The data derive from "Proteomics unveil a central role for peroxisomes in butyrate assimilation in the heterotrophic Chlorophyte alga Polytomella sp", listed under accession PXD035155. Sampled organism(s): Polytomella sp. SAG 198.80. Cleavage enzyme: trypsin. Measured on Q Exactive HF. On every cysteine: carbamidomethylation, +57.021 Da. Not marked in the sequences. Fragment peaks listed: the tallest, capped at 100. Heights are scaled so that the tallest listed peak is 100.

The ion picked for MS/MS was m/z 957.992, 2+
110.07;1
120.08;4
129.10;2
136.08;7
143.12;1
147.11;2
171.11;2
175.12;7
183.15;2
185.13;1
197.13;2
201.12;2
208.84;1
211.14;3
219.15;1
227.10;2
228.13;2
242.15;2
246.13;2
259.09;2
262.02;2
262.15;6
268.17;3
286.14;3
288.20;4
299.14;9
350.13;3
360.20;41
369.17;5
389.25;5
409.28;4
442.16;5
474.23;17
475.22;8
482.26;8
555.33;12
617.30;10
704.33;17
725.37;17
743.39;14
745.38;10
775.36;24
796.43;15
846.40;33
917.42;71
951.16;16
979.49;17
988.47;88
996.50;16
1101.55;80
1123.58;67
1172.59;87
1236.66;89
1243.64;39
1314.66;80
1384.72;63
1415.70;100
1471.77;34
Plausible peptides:
  DVATLTAAAIAAAASAAN(+0.98)GGAR (secure, 99%)
Modified residues: deamidation on N18 | Molecular formula: C79H135N25O30 | Calculated mass: 1913.9807 Da | Explained intensity: 58% | Cleavages seen: 14 of 21 | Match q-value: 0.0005 | Protein match: Uncharacterized protein (PPAR00522_LOCUS12804, A0A7S0YHY0) | Protein positions: 26-47
Fragment assignments: 1415.70 y17, 988.47 y12, 1172.59 y14, 1314.66 y16, 1101.55 y13, 360.20 y4, 1243.64 y15, 846.40 y10, 775.36 y9, 725.37 b8-H2O, 704.33 y8, 796.43 b9-H2O, 743.39 b8, 617.30 y7, 482.26 b5-H2O, 475.22 y5, 175.12 y1, 369.17 b4-H2O, 286.14 b3, 171.11 int. VA, 143.12 int. VA-CO, 185.13 int. AI